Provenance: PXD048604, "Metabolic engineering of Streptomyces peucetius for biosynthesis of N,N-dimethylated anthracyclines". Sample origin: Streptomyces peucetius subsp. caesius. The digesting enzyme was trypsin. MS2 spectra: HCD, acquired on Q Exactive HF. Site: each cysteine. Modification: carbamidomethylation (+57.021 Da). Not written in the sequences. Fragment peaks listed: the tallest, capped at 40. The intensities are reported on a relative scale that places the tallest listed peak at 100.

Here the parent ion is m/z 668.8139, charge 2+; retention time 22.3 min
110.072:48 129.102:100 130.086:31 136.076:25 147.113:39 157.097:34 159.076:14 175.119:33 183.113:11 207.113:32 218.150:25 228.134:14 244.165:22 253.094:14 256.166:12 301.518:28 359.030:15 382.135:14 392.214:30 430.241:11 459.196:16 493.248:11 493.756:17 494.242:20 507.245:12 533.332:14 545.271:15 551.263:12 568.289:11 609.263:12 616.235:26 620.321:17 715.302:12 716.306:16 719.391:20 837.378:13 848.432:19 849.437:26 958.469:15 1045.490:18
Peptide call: GVASGQDIDTAM(ox)R
ID confidence: very strong
Calculated mass: 1335.6089 Da
Intensity explained: 31%
Bond coverage: 6 of 12
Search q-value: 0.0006
Assigned peaks:
110.072 48 unassigned
129.102 100 a2
130.086 31 unassigned
136.076 25 unassigned
147.113 39 unassigned
157.097 34 b2
159.076 14 unassigned
175.119 33 y1
183.113 11 unassigned
207.113 32 unassigned
218.150 25 unassigned
228.134 14 b3
244.165 22 unassigned
253.094 14 unassigned
256.166 12 unassigned
301.518 28 unassigned
359.030 15 unassigned
382.135 14 unassigned
392.214 30 unassigned
430.241 11 y4-CH4SO
459.196 16 unassigned
493.248 11 unassigned
493.756 17 unassigned
494.242 20 y4
507.245 12 unassigned
533.332 14 unassigned
545.271 15 y5-CH4SO
551.263 12 unassigned
568.289 11 unassigned
609.263 12 y5
616.235 26 unassigned
620.321 17 unassigned
715.302 12 unassigned
716.306 16 unassigned
719.391 20 unassigned
837.378 13 y7
848.432 19 unassigned
849.437 26 unassigned
958.469 15 unassigned
1045.490 18 y10-CH4SO